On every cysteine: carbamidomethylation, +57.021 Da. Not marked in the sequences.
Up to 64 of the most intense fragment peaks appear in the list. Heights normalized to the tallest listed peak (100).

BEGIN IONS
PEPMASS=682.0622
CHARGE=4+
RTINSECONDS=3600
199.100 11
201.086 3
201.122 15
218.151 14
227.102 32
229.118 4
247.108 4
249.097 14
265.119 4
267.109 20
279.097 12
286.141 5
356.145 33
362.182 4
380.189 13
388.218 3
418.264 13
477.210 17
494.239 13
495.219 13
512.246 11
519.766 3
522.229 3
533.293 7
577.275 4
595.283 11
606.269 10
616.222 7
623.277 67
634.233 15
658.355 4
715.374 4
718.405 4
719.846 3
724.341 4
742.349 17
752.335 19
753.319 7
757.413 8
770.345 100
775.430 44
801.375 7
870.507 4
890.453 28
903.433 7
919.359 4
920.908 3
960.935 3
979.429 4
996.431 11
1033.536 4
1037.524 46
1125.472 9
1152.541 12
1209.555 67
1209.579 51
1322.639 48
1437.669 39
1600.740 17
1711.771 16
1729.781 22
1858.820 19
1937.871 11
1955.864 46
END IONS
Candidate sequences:
- EHLDQFPEEYDLGDFDGGKDSLAK (confidence 99%)
Modified residues: none | Elemental formula: C120H173N29O44 | Monoisotopic mass: 2724.2191 Da | Error: +0.2 ppm | Intensity explained: 83% | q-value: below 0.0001 | Protein's organism: Sordaria macrospora | Measured neutral mass: 2724.220 Da
Marked peaks: y2-NH3 (201.122) | y2 (218.151) | internal PE (227.102) | internal LD (229.118) | b2-H2O (249.097) | b2 (267.109) | internal YD (279.097) | internal PEE (356.145) | b3-H2O (362.182) | b3 (380.189) | y8++ (388.218) | y4 (418.264) | b4-H2O (477.210) | b4 (495.219) | y5 (533.293) | y16+++ (577.275) | a5 (595.283) | b5 (623.277) | internal PEEYD (634.233) | y7 (718.405) | a6 (742.349) | b6-H2O (752.335) | b6-NH3 (753.319) | y8-H2O (757.413) | b6 (770.345) | y8 (775.430) | y9 (890.453) | y17-H2O++ (920.908) | b8-NH3 (979.429) | b8 (996.431) | y10 (1037.524) | b9 (1125.472) | y11 (1152.541) | y12 (1209.579) | y13 (1322.639) | y14 (1437.669) | y15 (1600.740) | y16-H2O (1711.771) | y16 (1729.781) | y17 (1858.820) | y18-H2O (1937.871) | y18 (1955.864)

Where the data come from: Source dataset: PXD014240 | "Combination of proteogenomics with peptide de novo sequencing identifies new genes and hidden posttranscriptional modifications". The biological material was derived from Sordaria macrospora. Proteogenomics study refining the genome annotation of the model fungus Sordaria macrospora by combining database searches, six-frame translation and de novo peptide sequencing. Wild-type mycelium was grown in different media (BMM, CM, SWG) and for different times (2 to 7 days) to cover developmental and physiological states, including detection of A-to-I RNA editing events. Conditions of this sample: strain: R19027 (wild type); genotype: wild type; genome: PRJNA391581; material: mycelium; time: 7 days; medium: BMM liquid medium; method: trypsin digestion, pH 8. Peptides were generated by digestion with trypsin.